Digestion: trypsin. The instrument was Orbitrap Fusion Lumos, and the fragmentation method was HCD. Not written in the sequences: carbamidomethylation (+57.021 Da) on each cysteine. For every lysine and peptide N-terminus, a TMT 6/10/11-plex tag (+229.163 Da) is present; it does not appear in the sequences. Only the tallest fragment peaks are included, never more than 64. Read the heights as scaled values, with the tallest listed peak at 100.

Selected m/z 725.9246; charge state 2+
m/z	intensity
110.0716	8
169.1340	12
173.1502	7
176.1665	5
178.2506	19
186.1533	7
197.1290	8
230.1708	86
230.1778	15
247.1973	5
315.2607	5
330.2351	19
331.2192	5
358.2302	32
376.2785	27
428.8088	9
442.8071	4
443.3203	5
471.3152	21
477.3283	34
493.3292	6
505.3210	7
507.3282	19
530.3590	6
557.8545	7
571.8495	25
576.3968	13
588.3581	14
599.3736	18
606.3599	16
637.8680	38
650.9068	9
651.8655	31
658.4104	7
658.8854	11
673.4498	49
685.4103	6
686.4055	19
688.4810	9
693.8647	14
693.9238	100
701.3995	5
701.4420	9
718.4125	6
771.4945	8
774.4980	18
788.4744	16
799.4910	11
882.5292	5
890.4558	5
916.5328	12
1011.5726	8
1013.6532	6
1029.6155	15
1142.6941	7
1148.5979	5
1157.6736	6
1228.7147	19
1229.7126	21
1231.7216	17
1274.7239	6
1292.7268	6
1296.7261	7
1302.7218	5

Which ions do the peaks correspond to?
- 376.2785: y1 +K
- 505.3210: y2 +E
- 358.2302: b1 +Q
- 471.3152: b2 +L
- 599.3736: b3 +Q
- 686.4055: b4 +S
- 799.4910: b5 +L
- 588.3581: y3-CH4SO
- 701.4420: y4-CH4SO
- 788.4744: y5-CH4SO
- 916.5328: y6-CH4SO
- 1029.6155: y7-CH4SO
- 882.5292: b6-CH4SO
- 1011.5726: b7-CH4SO
- 330.2351: a1
- 443.3203: a2
- 658.4104: a4
- 771.4945: a5
- 693.9238: precursor-CH4SO++
- 230.1708: cleaved tag

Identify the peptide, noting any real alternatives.
QLQSLM(ox)EK
Posterior probability: 99%
Close rivals: -